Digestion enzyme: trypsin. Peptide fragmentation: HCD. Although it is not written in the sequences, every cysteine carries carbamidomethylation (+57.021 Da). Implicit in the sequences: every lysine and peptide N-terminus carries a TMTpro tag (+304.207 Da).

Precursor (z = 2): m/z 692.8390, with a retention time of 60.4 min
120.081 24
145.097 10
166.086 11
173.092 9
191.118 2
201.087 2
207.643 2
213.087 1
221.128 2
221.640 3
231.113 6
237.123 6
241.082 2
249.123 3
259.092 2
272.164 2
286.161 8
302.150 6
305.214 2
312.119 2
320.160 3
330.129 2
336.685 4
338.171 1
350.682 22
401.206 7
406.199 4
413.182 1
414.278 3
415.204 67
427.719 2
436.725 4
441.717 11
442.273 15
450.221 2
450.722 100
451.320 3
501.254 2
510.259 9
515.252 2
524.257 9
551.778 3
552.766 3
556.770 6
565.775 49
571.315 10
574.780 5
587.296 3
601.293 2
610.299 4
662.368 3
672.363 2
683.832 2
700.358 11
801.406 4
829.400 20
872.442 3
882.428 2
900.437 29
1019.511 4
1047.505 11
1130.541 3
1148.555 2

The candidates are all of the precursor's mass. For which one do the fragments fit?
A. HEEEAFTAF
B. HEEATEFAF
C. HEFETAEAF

Candidate A, HEEEAFTAF.

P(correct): 99%
Matched peaks:
y1+: 166.086
y2+: 237.123
y3+: 338.171
b1+: 442.273
b2+: 571.315
b3+: 700.358
b4+: 829.400
b4++: 415.204
b5+: 900.437
b5++: 450.722
b6+: 1047.505
b6++: 524.257
b7+: 1148.555
b7++: 574.780
b8++: 610.299
y3-H2O+: 320.160
b4-H2O++: 406.199
b5-H2O+: 882.428
b5-H2O++: 441.717
b6-H2O++: 515.252
b7-H2O+: 1130.541
b7-H2O++: 565.775
b8-H2O++: 601.293
a1+: 414.278
a3+: 672.363
a4+: 801.406
a5+: 872.442
a6+: 1019.511
precursor-H2O++: 683.832
int(TA-CO): 145.097
int(TA): 173.092
int(EA): 201.087
int(FT-CO): 221.128
int(FT-H2O): 231.113
int(EE-H2O): 241.082
int(FT): 249.123
int(EE): 259.092
int(EEA-H2O): 312.119
int(EEA): 330.129
imm(F): 120.081
whole tag: 305.214